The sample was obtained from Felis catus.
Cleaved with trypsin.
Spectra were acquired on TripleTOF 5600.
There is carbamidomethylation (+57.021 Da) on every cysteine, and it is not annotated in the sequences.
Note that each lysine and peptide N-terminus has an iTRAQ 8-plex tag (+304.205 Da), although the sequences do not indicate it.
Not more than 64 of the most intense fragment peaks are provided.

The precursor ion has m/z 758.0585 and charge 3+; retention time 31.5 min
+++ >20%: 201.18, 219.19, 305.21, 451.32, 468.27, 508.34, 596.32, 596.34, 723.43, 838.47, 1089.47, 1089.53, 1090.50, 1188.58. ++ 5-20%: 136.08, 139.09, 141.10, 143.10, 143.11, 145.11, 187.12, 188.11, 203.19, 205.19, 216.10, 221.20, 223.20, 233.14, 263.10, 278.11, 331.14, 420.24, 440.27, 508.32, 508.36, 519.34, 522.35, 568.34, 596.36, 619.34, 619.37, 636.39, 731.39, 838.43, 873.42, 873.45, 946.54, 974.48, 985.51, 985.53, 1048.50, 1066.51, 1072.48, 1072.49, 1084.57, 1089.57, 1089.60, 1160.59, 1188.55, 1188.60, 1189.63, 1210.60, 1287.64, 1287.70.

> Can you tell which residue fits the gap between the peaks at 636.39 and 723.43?
Taking the difference yields 87.04, in agreement with serine (S), residue mass 87.03.

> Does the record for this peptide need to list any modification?
Nope.

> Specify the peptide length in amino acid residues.
Length: 14 residues.

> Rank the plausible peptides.
YQYNTDVVFDSQGK
Posterior probability: 99%

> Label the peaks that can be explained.
1089.53 b6
468.27 b1
596.34 b2
508.34 y2
723.43 y4
451.32 y1
838.47 y5
1188.58 b7
305.21 tag ion
873.45 b4
136.08 Imm-Y
985.53 y6
1287.64 b8
1160.59 a7
636.39 y3
1072.49 b6-NH3
568.34 a2
440.27 a1
619.37 y3-NH3
731.39 a3
974.48 b5
216.10 int(NT)
278.11 int(YN)

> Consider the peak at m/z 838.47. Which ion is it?
The ion observed at m/z 838.47 is y5. It represents the last 5 residues (DSQGK), charge 1+.

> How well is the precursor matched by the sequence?
Error -4.2 ppm vs. calculated m/z 758.0617.